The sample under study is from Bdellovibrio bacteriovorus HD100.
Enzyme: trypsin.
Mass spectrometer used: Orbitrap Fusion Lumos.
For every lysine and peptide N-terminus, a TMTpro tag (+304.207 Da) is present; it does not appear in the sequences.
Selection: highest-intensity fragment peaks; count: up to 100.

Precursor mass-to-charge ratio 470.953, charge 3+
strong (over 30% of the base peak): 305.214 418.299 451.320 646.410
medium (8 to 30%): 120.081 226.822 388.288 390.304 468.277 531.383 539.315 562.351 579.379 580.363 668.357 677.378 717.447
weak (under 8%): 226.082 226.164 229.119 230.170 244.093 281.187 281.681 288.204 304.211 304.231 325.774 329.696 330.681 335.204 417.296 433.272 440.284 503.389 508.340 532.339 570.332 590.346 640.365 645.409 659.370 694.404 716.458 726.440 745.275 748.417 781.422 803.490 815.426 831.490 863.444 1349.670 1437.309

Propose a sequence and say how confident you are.
1. LIDANEK (98%)

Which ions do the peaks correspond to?
| m/z | ion |
|---|---|
| 418.299 | b1 |
| 646.410 | b3 |
| 451.320 | y1 |
| 305.214 | intact tag |
| 531.383 | b2 |
| 562.351 | y2-H2O |
| 580.363 | y2 |
| 717.447 | b4 |
| 390.304 | a1 |
| 677.378 | y3-NH3 |
| 831.490 | b5 |
| 694.404 | y3 |
| 748.417 | y4-NH3 |
| 503.389 | a2 |
| 281.681 | y2-H2O++ |
| 229.119 | internal ID |
| 863.444 | y5-NH3 |
| 244.093 | internal NE |
| 226.164 | y1++ |
| 803.490 | a5 |
| 226.082 | internal NE-H2O |